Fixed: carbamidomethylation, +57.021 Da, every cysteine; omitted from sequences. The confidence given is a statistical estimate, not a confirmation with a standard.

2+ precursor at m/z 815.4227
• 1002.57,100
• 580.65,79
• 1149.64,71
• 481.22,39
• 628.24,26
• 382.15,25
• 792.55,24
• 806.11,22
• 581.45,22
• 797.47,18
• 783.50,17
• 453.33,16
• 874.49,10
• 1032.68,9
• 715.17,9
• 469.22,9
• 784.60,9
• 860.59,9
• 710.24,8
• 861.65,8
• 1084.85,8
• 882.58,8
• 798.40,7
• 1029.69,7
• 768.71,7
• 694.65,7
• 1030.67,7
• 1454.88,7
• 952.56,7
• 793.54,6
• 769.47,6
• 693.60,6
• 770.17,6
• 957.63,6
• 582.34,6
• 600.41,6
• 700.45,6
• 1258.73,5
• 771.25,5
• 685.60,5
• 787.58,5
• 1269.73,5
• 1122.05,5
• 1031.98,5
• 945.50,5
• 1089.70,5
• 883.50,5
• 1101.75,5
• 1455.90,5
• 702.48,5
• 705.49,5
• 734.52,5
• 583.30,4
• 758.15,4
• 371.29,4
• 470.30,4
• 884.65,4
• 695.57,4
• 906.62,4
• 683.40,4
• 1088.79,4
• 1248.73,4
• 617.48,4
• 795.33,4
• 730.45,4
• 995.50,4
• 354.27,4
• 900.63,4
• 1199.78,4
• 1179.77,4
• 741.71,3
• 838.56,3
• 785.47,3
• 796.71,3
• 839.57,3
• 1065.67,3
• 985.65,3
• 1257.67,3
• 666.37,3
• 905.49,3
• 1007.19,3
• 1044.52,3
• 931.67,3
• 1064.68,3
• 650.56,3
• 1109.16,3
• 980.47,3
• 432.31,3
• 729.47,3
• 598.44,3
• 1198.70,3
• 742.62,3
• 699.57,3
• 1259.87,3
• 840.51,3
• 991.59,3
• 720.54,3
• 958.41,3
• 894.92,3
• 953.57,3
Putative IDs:
1. [Delta:H(2)C(2)]-ALGGGVFPISCIAADR - strong
PTMs: an acetaldehyde adduct on the N-terminus; Monoisotopic mass: 1628.8345 Da; Bonds covered: 9 of 15; Precursor neutral mass: 1628.831 Da; Residues the ladder does not order: A1-L2, C11-I12, A14-R16
Annotated peaks: a5 (354.27), b5 (382.15), y4 (432.31), a6 or y8(2+) (453.33), b6 (481.22), a7 (600.41), b7 (628.24), y6 (705.49), y14(2+) (710.24), y7 (792.55), y7 isotope (793.54), b9 (838.56), y8 (905.49), y9 (1002.57), y10 (1149.64), b12 (1198.70), y11 (1248.73), b13 (1269.73)

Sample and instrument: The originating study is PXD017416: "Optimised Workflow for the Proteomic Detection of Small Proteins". The sample is from Bacillus subtilis subsp. subtilis str. 168. Sample conditions: strain: 168 trp+; material: cells; extract: trypsin digest; method: LTQ Orbitrap Elite, CID. Digestion: trypsin. Fragmented using CID. Fragment tolerance: 0.5 m/z.